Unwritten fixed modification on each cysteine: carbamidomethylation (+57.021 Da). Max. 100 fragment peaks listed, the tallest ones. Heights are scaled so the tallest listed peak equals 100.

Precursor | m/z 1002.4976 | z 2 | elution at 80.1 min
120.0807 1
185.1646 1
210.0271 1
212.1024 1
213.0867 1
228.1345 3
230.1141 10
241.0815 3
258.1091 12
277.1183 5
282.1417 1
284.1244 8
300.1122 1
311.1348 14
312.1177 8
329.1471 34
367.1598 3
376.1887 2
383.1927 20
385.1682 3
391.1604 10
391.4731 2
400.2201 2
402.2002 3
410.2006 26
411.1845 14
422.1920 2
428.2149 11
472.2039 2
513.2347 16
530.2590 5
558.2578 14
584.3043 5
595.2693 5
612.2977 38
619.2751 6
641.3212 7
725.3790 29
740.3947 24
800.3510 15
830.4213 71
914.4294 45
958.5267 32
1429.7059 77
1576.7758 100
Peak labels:
- y8, 830.4213
- y9, 958.5267
- y13, 1429.7059
- y14, 1576.7758
- b2, 258.1091
- b3, 329.1471
- b4, 428.2149
- b2-NH3, 241.0815
- b3-H2O, 311.1348
- b3-NH3, 312.1177
- b4-H2O, 410.2006
- b4-NH3, 411.1845
- b5-NH3, 558.2578
- b7-H2O, 800.3510
- b8-NH3, 914.4294
- a2, 230.1141
- a4, 400.2201
- int NL, 228.1345
- int FE, 277.1183
- int PGE, 284.1244
- int VFE, 376.1887
- int FEN, 391.1604
- int ENLD, 472.2039
- int PGETQ, 513.2347
- int PGETQV, 612.2977
- imm. F, 120.0807
Candidate: QEAVFENLDKPGETQVIS [90%]
Modified residues: none; Elemental formula: C87H138N22O32; Bonds covered: 6 of 17; Protein: Sulfide:quinone oxidoreductase, mitochondrial (SQOR, Q9Y6N5); Position in protein: 271-288; Species: Homo sapiens; Peptide ends: one end was not made by the enzyme

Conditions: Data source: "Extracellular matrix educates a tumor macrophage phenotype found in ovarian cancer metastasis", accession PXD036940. The specimen is from Homo sapiens. Decellularized tissue sections; ECM enriched, solubilized in 8 M urea, reduced, alkylated, Lys-C and trypsin digested; label-free nanoUPLC-MS/MS (Orbitrap), Mascot search. The sample: clinical group: ovarian cancer metastasis; extract: ECM enrichment, urea solubilization, trypsin digest. Proteins were subjected to digestion with trypsin. Instrument | Q Exactive.